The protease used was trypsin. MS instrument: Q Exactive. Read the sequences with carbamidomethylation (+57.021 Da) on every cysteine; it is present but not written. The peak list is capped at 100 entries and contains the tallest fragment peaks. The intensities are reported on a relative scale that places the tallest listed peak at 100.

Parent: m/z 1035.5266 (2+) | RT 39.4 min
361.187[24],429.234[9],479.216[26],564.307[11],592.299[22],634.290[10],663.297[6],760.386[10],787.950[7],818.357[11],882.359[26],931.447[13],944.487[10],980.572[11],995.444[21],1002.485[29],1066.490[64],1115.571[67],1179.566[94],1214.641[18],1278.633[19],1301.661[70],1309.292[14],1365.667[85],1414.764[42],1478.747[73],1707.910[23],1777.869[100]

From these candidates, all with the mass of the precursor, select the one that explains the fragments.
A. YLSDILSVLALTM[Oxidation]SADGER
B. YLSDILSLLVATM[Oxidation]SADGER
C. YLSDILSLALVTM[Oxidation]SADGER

A. Matching b and y ions: 10 for A, 8 for B and 8 for C.

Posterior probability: 99%
Explained peaks: y3 = 361.187, internal-LSDI = 429.234, b4 = 479.216, b5 = 592.299, y8 = 882.359, y9-CH4SO = 931.447, y9 = 995.444, y10-CH4SO = 1002.485, y10 = 1066.490, y11-CH4SO = 1115.571, y11 = 1179.566, y12-CH4SO = 1214.641, y12 = 1278.633, y13-CH4SO = 1301.661, y13 = 1365.667, y14 = 1478.747